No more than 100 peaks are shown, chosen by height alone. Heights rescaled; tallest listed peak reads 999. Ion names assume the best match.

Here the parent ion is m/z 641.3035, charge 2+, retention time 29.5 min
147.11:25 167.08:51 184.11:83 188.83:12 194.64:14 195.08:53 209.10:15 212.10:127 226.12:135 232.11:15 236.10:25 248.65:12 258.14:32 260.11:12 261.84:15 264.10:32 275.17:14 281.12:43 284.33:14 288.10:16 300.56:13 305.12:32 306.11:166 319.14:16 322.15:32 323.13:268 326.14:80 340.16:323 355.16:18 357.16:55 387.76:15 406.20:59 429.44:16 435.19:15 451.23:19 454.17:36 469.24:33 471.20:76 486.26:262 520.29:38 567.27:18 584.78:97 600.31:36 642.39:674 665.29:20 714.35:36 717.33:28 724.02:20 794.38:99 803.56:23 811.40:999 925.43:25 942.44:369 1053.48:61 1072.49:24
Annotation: 147.11 (y1); 275.17 (y2); 486.26 (y4); 600.31 (y5); 714.35 (y6); 811.40 (y7); 406.20 (y7 2+); 942.44 (y8); 212.10 (b2); 340.16 (b3); 471.20 (b4); 258.14 (y2-NH3); 469.24 (y4-NH3); 794.38 (y7-NH3); 1053.48 (y9-NH3); 195.08 (b2-NH3); 322.15 (b3-H2O); 323.13 (b3-NH3); 454.17 (b4-NH3); 184.11 (a2); 226.12 (internal-PQ); 326.14 (internal-PNN); 357.16 (internal-PQM)
Rank 1: NPQMPNNPNQK
Confidence in the match: near certain
Alternative assignments: n/a
Elemental formula: C52H84N18O18S; Calculated monoisotopic mass: 1280.5932 Da; Precursor mass error: -0.6 ppm; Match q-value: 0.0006; Residues whose order the peaks leave open: N1-P2, P8-N9

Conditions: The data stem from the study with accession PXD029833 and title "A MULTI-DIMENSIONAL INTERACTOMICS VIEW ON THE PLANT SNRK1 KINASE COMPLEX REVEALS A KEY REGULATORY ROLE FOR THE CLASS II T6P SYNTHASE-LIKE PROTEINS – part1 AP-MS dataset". The sample was taken from Arabidopsis thaliana. Cleavage enzyme: trypsin.